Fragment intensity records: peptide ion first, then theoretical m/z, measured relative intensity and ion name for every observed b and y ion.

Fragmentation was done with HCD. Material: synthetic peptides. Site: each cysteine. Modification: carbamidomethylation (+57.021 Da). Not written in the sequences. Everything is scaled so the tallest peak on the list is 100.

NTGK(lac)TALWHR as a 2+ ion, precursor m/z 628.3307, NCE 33
- [175.119,54] (y1)
- [216.098,35] (b2)
- [273.119,7] (b3)
- [312.178,34] (y2)
- [492.275,4] (y7++)
- [498.257,43] (y3)
- [520.785,11] (y8++)
- [571.309,21] (y9++)
- [611.341,22] (y4)
- [682.378,40] (y5)
- [783.426,100] (y6)
- [983.542,19] (y7)
- [1040.564,80] (y8)

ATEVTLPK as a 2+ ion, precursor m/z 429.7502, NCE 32
- [147.113,85] (y1)
- [173.092,61] (b2)
- [244.166,100] (y2)
- [279.186,5] (y5++)
- [302.135,6] (b3)
- [357.250,19] (y3)
- [394.232,23] (y7++)
- [401.203,1] (b4)
- [458.297,24] (y4)
- [502.251,16] (b5)
- [557.366,34] (y5)
- [686.408,66] (y6)
- [712.388,2] (b7)
- [787.456,10] (y7)

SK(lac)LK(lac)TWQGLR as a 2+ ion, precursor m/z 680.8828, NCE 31
- [175.119,96] (y1)
- [288.155,100] (b2)
- [288.203,19] (y2)
- [345.224,26] (y3)
- [401.239,58] (b3)
- [473.283,14] (y4)
- [537.309,6] (y8++)
- [601.356,6] (b4)
- [659.362,26] (y5)
- [702.403,6] (b5)
- [760.410,63] (y6)
- [960.526,45] (y7)
- [1073.610,67] (y8)

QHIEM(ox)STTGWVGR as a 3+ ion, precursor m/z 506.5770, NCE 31
- [166.108,1] (y3++)
- [175.119,28] (y1)
- [232.140,28] (y2)
- [254.629,2] (b4++)
- [259.148,5] (y4++)
- [266.125,11] (b2)
- [328.147,15] (b5++)
- [331.209,50] (y3)
- [338.182,2] (y6++)
- [379.209,9] (b3)
- [501.221,1] (b9++)
- [508.251,14] (b4)
- [517.288,40] (y4)
- [570.261,1] (y10++)
- [574.310,100] (y5)
- [594.261,3] (b10++)
- [655.287,7] (b5)
- [672.306,1] (b12++)
- [675.357,79] (y6)
- [742.319,5] (b6)
- [776.405,6] (y7)
- [843.367,3] (b7)
- [863.437,3] (y8)
- [1001.436,5] (b9)
- [1010.472,1] (y9)
- [1187.515,1] (b10)
- [1252.599,1] (y11)

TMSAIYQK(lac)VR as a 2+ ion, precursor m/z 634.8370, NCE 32
- [175.119,29] (y1)
- [233.095,60] (b2)
- [274.187,9] (y2)
- [320.127,19] (b3)
- [391.165,16] (b4)
- [474.303,12] (y3)
- [498.247,4] (b8++)
- [504.249,3] (b5)
- [602.362,37] (y4)
- [765.425,96] (y5)
- [878.509,41] (y6)
- [949.547,23] (y7)
- [1036.579,100] (y8)
- [1167.619,1] (y9)

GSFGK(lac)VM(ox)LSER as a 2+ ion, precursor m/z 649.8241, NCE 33
- [145.061,7] (b2)
- [175.119,76] (y1)
- [292.129,6] (b3)
- [304.162,11] (y2)
- [349.151,8] (b4)
- [391.194,38] (y3)
- [475.752,11] (y7++)
- [504.278,40] (y4)
- [577.797,7] (y9++)
- [651.313,75] (y5)
- [750.381,100] (y6)
- [950.498,28] (y7)
- [1007.519,73] (y8)
- [1154.587,11] (y9)

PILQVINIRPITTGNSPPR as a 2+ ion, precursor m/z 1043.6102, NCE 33
- [175.119,100] (y1)
- [211.144,66] (b2)
- [272.172,19] (y2)
- [324.228,45] (b3)
- [369.224,66] (y3)
- [452.287,79] (b4)
- [551.355,69] (b5)
- [1039.553,79] (y10)
- [1047.667,30] (b9)
- [1717.996,41] (b16)

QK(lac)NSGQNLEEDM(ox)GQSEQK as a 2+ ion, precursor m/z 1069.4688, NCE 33
- [147.113,29] (y1)
- [275.171,44] (y2)
- [329.182,58] (b2)
- [404.214,26] (y3)
- [443.225,14] (b3)
- [491.246,100] (y4)
- [676.326,74] (y6)
- [823.361,51] (y7)
- [938.388,38] (y8)
- [1067.431,53] (y9)
- [1196.474,57] (y10)
- [1309.558,29] (y11)
- [1423.601,29] (y12)
- [1695.713,15] (y15)

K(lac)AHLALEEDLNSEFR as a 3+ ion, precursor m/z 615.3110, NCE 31
- [175.119,100] (y1)
- [226.119,35] (y3++)
- [269.635,2] (y4++)
- [272.160,52] (b2)
- [322.187,42] (y2)
- [353.716,7] (b6++)
- [383.198,16] (y6++)
- [409.219,27] (b3)
- [418.237,8] (b7++)
- [451.230,13] (y3)
- [522.303,34] (b4)
- [538.262,56] (y4)
- [540.272,10] (b9++)
- [569.754,11] (y9++)
- [593.341,39] (b5)
- [626.296,4] (y10++)
- [652.305,72] (y5)
- [697.352,2] (b12++)
- [706.425,43] (b6)
- [765.389,27] (y6)
- [786.886,2] (y13++)
- [835.467,23] (b7)
- [880.416,28] (y7)
- [964.510,12] (b8)
- [1009.458,3] (y8)
- [1079.537,23] (b9)

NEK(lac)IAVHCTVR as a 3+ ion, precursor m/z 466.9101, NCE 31
- [175.119,100] (y1)
- [244.093,55] (b2)
- [274.187,22] (y2)
- [375.235,62] (y3)
- [421.719,1] (y7++)
- [444.209,99] (b3)
- [557.293,8] (b4)
- [628.330,8] (b5)
- [642.840,2] (y10++)
- [864.457,1] (b7)

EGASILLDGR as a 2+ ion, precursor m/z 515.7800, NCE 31
- [175.119,22] (y1)
- [187.071,20] (b2)
- [232.140,54] (y2)
- [258.108,6] (b3)
- [287.171,2] (y5++)
- [343.713,1] (y6++)
- [345.140,5] (b4)
- [347.167,27] (y3)
- [387.229,1] (y7++)
- [451.259,1] (y9++)
- [458.225,1] (b5)
- [460.251,47] (y4)
- [571.309,2] (b6)
- [573.336,100] (y5)
- [686.420,24] (y6)
- [773.452,24] (y7)
- [799.420,1] (b8)
- [844.489,7] (y8)
- [901.510,4] (y9)

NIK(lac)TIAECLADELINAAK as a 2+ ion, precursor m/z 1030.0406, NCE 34
- [147.113,28] (y1)
- [218.150,22] (y2)
- [228.134,41] (b2)
- [289.187,20] (y3)
- [403.230,75] (y4)
- [428.250,100] (b3)
- [516.314,42] (y5)
- [529.298,24] (b4)
- [629.398,24] (y6)
- [642.382,4] (b5)
- [713.419,9] (b6)
- [758.441,30] (y7)
- [873.468,25] (y8)
- [944.505,35] (y9)
- [973.019,35] (y17++)
- [1057.589,19] (y10)

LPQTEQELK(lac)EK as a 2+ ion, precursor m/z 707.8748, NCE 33
- [147.113,23] (y1)
- [211.144,11] (b2)
- [276.155,16] (y2)
- [339.203,6] (b3)
- [440.250,4] (b4)
- [476.271,22] (y3)
- [589.356,16] (y4)
- [602.806,4] (y9++)
- [651.333,100] (y10++)
- [718.398,15] (y5)
- [826.394,8] (b7)
- [846.457,15] (y6)
- [939.478,4] (b8)
- [975.499,21] (y7)
- [1076.547,69] (y8)
- [1204.606,31] (y9)
- [1301.658,8] (y10)